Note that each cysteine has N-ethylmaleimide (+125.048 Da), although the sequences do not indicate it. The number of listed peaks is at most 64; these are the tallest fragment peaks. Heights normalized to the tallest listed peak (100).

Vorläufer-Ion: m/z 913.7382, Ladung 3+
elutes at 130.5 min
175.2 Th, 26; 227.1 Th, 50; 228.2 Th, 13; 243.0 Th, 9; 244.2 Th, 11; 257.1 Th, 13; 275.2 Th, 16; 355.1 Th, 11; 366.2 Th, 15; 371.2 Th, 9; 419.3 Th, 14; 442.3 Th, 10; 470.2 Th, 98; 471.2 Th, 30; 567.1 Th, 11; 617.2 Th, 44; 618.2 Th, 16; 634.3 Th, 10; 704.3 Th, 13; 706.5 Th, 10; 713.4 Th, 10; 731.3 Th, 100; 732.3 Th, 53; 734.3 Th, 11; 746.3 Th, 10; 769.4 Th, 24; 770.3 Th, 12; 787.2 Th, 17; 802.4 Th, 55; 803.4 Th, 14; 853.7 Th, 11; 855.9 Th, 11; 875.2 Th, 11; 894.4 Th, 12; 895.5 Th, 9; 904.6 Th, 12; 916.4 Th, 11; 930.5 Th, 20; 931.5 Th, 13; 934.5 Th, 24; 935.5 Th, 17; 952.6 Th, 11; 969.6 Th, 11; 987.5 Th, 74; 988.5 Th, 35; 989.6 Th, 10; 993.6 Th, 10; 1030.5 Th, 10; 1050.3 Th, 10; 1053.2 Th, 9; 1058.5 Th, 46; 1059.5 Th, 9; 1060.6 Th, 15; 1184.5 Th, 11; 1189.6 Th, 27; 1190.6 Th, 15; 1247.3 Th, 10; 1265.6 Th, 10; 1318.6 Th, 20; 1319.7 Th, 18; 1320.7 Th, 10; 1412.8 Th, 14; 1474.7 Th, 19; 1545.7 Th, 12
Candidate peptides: no reliable match

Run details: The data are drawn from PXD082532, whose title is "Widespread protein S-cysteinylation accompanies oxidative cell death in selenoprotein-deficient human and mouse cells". Organisms in this study: Homo sapiens and Mus musculus. Sample details: extract: in-gel tryptic digest. The proteins were cleaved with trypsin. Acquisition details: instrument Orbitrap Fusion Lumos, fragmentation HCD. Fragment m/z values are accurate only to about 0.5.